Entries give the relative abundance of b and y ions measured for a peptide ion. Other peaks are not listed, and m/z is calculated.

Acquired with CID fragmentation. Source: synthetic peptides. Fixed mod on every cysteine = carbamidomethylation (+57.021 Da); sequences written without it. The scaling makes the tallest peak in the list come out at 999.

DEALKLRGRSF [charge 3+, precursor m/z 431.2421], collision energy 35
166.086;23(y1)  245.077;153(b2)
253.118;1(y2)  279.150;1(b5(2+))
311.675;12(y5(2+))  316.114;56(b3)
335.692;1(b6(2+))  368.217;71(y6(2+))
409.219;2(y3)  413.743;20(b7(2+))
432.264;6(y7(2+))  442.253;2(b8(2+))
466.241;11(y4)  488.806;305(y8(2+))
520.304;3(b9(2+))  524.325;999(y9(2+))
557.293;1(b5)  563.820;87(b10(2+))
588.846;38(y10(2+))  622.342;1(y5)
670.377;1(b6)

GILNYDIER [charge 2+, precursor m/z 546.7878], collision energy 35
266.640;9(y4(2+))  398.240;165(b4)
417.246;180(y3)  518.277;23(y8(2+))
532.273;590(y4)  561.303;215(b5)
676.330;57(b6)  695.336;779(y5)
789.414;91(b7)  809.379;999(y6)
918.457;69(b8)  922.463;761(y7)
1035.547;1(y8)

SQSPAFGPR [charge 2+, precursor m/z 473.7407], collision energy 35
175.119;20(y1)  216.098;493(b2)
272.172;14(y2)  274.153;23(y5(2+))
303.130;188(b3)  322.679;20(y6(2+))
329.193;104(y3)  366.195;67(y7(2+))
400.183;8(b4)  430.225;30(y8(2+))
476.262;2(y4)  547.299;19(y5)
618.288;52(b6)  644.352;599(y6)
675.310;10(b7)  731.383;999(y7)
772.362;9(b8)  859.442;1(y8)

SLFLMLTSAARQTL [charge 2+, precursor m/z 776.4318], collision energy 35
233.150;12(y2)  348.192;15(b3)
361.208;39(y3)  461.276;15(b4)
517.309;137(y4)  546.298;14(y10(2+))
588.346;130(y5)  592.316;23(b5)
596.331;59(b11(2+))  602.840;10(y11(2+))
659.383;77(y6)  660.361;140(b12(2+))
676.374;24(y12(2+))  705.400;49(b6)
710.884;999(b13(2+))  746.416;86(y7)
806.448;37(b7)  847.463;65(y8)
893.480;27(b8)  960.547;37(y9)
964.517;25(b9)  1035.554;72(b10)
1091.588;18(y10)  1191.655;216(b11)
1204.672;4(y11)  1319.714;109(b12)
1351.740;1(y12)  1420.762;4(b13)